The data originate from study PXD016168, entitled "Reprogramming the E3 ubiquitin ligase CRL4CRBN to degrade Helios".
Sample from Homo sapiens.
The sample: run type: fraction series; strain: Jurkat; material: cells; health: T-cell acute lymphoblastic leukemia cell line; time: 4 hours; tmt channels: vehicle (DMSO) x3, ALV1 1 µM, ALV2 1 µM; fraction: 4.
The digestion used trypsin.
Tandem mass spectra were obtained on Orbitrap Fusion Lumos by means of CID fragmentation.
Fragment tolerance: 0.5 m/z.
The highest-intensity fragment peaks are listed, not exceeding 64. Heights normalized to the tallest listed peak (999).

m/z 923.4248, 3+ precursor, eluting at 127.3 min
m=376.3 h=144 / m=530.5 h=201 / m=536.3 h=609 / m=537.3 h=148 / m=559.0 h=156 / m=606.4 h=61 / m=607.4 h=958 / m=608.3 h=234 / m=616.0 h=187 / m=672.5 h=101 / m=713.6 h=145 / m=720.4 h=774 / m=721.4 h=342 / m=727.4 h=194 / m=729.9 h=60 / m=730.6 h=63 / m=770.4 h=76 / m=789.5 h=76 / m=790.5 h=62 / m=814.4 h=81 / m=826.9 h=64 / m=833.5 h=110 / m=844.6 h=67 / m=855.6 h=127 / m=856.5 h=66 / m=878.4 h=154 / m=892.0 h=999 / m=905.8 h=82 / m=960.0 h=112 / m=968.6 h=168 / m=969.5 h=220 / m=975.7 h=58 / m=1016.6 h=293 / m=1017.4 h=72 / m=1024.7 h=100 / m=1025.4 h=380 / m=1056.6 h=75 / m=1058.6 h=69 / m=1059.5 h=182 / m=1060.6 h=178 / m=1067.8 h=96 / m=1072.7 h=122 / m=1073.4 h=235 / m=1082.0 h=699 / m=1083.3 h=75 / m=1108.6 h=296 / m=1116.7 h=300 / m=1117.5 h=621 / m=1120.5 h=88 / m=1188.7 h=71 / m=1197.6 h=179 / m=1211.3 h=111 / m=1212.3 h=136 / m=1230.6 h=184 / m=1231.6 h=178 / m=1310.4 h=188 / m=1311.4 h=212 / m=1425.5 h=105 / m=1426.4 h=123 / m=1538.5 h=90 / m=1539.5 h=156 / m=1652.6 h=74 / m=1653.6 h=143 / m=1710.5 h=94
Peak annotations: y1+ at 376.3 | y2+ at 536.3 | y3+ at 607.4 | y4+ at 720.4 | y5+ at 833.5 | y7+ at 1059.5 | y7++ at 530.5 | y8+ at 1116.7 | y8++ at 559.0 | y9+ at 1230.6 | y9++ at 616.0 | y10++ at 672.5 | y11++ at 729.9 | b10+ at 1211.3 | b10++ at 606.4 | b11+ at 1310.4 | b12+ at 1425.5 | b12++ at 713.6 | b13+ at 1538.5 | b14+ at 1652.6 | b14++ at 826.9 | b15++ at 855.6 | b17++ at 968.6 | b18++ at 1024.7 | b19-H2O++ at 1072.7 | y2+ isotope at 537.3 | y3+ isotope at 608.3 | y4+ isotope at 721.4 | y9+ isotope at 1231.6
Potential peptides:
* DSHEDGDYYEVDINGPEILAC(cam)K(tmt), 0.99
Molecular formula: C116[13C]4H179N28[15N]O44S | Error: +1.4 ppm | Intensity explained: 49% | Residues the ladder does not order: D1-E10, P16-E17